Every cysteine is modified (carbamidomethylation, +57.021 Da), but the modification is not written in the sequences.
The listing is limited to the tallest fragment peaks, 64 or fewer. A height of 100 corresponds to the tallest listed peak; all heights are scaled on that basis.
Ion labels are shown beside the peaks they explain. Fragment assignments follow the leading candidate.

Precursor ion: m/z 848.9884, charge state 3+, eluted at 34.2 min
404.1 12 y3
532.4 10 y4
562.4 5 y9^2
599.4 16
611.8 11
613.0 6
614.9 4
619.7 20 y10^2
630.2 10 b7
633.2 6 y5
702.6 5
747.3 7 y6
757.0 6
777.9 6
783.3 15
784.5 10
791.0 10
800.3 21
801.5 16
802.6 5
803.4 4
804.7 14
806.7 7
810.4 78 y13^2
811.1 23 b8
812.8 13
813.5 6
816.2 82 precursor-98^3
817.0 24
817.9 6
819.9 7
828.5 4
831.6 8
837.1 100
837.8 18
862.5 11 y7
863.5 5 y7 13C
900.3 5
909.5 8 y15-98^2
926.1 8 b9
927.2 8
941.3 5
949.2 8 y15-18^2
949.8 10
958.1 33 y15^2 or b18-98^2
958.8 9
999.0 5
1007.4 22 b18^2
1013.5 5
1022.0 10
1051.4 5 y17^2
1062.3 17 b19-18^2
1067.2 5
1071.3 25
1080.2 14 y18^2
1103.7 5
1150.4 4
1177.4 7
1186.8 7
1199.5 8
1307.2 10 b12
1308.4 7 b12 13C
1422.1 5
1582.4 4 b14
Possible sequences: {"ASDLGSVT[+79.9663]DS[+79.9663]DVDCTDNTQTQR": 0.60, "ASDLGS[+79.9663]VTDS[+79.9663]DVDCTDNTQTQR": 0.20, "ASDLGSVTDS[+79.9663]DVDCT[+79.9663]DNTQTQR": 0.05, "another sequence or form": 0.15}

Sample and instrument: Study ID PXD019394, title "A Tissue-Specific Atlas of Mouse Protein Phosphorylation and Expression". Taxon: Mus musculus. Conditions of this sample: run type: fraction series; material: testis; extract: phosphopeptides, SCX-IMAC enrichment; fraction: 2. The protease used was trypsin. Instrument and fragmentation method: LTQ Orbitrap, CID. Fragment m/z values are accurate only to about 0.5.